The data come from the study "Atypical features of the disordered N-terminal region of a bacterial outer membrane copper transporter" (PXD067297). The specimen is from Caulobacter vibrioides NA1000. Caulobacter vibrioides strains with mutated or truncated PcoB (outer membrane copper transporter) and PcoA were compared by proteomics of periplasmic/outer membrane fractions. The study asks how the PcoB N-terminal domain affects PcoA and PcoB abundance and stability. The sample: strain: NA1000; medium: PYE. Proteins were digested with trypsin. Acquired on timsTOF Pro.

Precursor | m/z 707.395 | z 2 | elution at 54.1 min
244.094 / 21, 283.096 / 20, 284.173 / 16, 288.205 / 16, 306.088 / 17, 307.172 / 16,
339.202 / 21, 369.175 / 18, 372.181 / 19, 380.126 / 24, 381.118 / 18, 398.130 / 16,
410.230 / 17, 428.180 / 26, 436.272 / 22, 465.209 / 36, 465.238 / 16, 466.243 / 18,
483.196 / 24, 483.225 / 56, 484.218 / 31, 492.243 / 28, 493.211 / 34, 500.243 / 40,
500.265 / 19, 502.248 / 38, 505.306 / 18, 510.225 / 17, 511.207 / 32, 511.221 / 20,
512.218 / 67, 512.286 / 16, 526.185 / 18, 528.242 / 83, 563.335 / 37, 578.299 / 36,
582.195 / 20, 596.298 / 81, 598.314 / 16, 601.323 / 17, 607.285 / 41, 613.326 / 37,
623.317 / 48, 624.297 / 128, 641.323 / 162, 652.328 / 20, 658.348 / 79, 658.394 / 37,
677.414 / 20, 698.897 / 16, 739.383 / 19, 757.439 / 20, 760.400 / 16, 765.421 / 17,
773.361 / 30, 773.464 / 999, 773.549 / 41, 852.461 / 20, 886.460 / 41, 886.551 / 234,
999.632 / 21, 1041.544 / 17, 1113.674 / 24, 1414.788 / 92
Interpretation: GGGQ[+0.9840]NLLPIQFLR [90%]
Mods: deamidation on Q4 | Molecular formula: C64H104N18O18 | Monoisotopic mass: 1412.7776 Da | Explained intensity: 59% | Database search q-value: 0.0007 | Protein: Methyl-accepting chemotaxis protein (CCNA_00543, A0A0H3C4X3) | Location: 83-95 | Precursor neutral mass: 1412.775 Da | Residues whose order the peaks leave open: G1-Q4, P8-I9, Q10-F11, L12-R13
Ions assigned:
| m/z | ion |
|---|---|
| 244.094 | int(Q[+0.9840]N) |
| 288.205 | y2 |
| 339.202 | int(PIQ) |
| 398.130 | b5-NH3 |
| 500.243 | a6 |
| 510.225 | b6-H2O |
| 511.221 | b6-NH3 |
| 528.242 | b6 |
| 563.335 | y4 |
| 613.326 | a7 |
| 623.317 | b7-H2O |
| 624.297 | b7-NH3 |
| 641.323 | b7 |
| 773.464 | y6 |
| 886.551 | y7 |
| 999.632 | y8 |
| 1113.674 | y9 |